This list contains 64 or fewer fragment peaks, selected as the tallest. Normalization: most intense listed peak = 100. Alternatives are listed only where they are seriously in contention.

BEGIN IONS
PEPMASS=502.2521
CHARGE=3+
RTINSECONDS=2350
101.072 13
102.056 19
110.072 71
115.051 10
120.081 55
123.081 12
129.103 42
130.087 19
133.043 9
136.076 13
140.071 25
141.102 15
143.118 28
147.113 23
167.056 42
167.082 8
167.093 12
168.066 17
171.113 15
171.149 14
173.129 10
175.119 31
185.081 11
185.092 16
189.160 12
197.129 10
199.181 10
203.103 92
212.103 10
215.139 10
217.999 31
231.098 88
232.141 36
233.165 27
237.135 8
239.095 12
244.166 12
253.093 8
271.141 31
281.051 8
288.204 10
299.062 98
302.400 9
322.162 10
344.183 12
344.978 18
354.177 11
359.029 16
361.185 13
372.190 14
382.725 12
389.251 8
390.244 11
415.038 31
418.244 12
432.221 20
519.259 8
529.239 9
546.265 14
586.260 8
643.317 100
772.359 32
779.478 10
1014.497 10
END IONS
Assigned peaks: 102.06 [imm E] | 120.08 [imm F] | 175.12 [y1] | 203.10 [a2] | 231.10 [b2] | 232.14 [y2] | 322.16 [y6^2+] | 344.18 [b3] | 361.19 [y3] | 432.22 [y4] | 519.26 [int. FK[+114.0429]E] | 529.24 [y5-NH3] | 546.27 [y5] | 643.32 [y6] | 772.36 [y7] | 1014.50 [y8]
Assignment: TELFK[+114.0429]EPNAEGR
Conf.: firm, 99%
Formula: C64H101N19O23
Calculated monoisotopic mass: 1503.7318 Da
Explained intensity: 38%
Bond coverage: 10 of 11
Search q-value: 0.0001
From protein: Protein mono-ADP-ribosyltransferase PARP8 (PARP8, Q8N3A8)
Protein positions: 442-453
Organism: Homo sapiens
Order not shown by the fragments: T1-E2

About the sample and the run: organism=Homo sapiens. Conditions of this sample: strain: U2OS; material: cells; treatment: MG132 (proteasome inhibitor); dose: 10 µM; time: 4 h; medium: DMEM with 10% fetal bovine serum; extract: diGly (K-ε-GG) antibody enrichment; fraction: pool P1. For digestion, trypsin was used. Instrument: Q Exactive, HCD.